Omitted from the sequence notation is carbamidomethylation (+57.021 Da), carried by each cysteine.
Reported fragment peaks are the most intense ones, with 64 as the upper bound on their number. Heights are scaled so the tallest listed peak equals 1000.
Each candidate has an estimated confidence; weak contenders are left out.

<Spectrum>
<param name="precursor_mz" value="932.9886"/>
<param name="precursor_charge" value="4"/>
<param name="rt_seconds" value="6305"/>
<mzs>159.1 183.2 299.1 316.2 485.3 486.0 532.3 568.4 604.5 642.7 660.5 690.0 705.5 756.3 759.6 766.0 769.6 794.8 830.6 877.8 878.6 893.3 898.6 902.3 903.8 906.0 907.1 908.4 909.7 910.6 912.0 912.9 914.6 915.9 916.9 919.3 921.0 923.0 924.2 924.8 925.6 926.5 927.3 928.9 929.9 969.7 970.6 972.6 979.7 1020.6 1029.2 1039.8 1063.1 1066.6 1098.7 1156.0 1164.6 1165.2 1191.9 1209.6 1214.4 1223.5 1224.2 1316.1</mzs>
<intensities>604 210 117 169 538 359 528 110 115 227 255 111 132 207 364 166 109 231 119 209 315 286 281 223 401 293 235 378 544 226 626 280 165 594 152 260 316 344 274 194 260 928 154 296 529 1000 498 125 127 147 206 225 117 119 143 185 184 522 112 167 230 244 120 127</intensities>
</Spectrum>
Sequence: EGGALRLPSGKPIEFEFLDSDSVWEPIVQPFIR
Conf.: high
Also possible: -
PTMs: none
Elemental formula: C173H262N42O50
Monoisotopic mass: 3727.9250 Da
Explained intensity: 27%
Protein match: ABC transporter substrate-binding protein (KEC54_01465, A0AAX3WG59)
Peaks accounted for: imm. W at 159.1; y(4) at 532.3; y(5) at 660.5; y(6) at 759.6; b(17)-H2O^2 at 906.0; b(25)^3 at 921.0; y(8) at 969.7; y(8) iso1 at 970.6; b(19)^2 at 1029.2; b(11) at 1066.6; y(9) at 1098.7; b(23)-H2O^2 at 1214.4; b(23)^2 at 1223.5; b(24)^2 at 1316.1

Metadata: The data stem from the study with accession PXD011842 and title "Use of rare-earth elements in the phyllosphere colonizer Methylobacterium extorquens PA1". The sample was obtained from Methylorubrum extorquens PA1. The sample: strain: PA1; material: bacterial cells; setting: in planta (Arabidopsis thaliana phyllosphere). The enzyme used for digestion was trypsin. MS2 spectra: HCD, acquired on Orbitrap Fusion. The fragment scans are low resolution (about ±0.5 m/z).